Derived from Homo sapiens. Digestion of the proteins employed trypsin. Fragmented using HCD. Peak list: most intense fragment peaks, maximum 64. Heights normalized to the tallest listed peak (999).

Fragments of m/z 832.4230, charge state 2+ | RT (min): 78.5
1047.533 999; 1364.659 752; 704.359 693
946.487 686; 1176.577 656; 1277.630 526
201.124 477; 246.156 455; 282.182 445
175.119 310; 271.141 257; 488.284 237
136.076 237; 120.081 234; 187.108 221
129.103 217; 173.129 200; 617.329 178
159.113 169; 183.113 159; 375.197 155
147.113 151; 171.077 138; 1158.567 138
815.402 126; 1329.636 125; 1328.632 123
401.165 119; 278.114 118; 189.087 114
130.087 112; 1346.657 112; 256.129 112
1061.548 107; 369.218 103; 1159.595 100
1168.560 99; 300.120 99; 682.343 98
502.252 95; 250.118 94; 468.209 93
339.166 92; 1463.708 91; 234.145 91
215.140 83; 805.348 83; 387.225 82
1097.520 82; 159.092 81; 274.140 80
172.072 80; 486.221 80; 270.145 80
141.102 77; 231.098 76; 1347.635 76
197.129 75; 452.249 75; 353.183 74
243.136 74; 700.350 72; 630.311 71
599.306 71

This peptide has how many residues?
The peptide has 15 residues.

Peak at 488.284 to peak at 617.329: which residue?
The two peaks differ by 129.045; this matches glutamate (E), residue mass 129.043.

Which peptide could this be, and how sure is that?
LSVSTETLESELEAR
How sure: very strong

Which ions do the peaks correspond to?
y1 at 175.119; y2 at 246.156; y3 at 375.197; y4 at 488.284; y5 at 617.329; y6 at 704.359; y8 at 946.487; y11 at 1277.630; y12 at 1364.659; b2 at 201.124; b4 at 387.225; b10 at 1047.533; b11 at 1176.577; y11-H2O^2+ at 630.311; y12-H2O at 1346.657; y12-NH3 at 1347.635; b2-H2O at 183.113; b3-H2O at 282.182; b4-H2O at 369.218; b6-H2O at 599.306; b7-H2O at 700.350; b11-H2O at 1158.567; a2 at 173.129; SV-CO internal at 159.113; ST-H2O internal at 171.077; SV internal at 187.108; ST internal at 189.087; TL-H2O internal at 197.129; TL internal at 215.140; TE internal at 231.098; LE internal at 243.136; SVS-H2O internal at 256.129; SVS internal at 274.140

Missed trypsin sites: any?
Count: 0.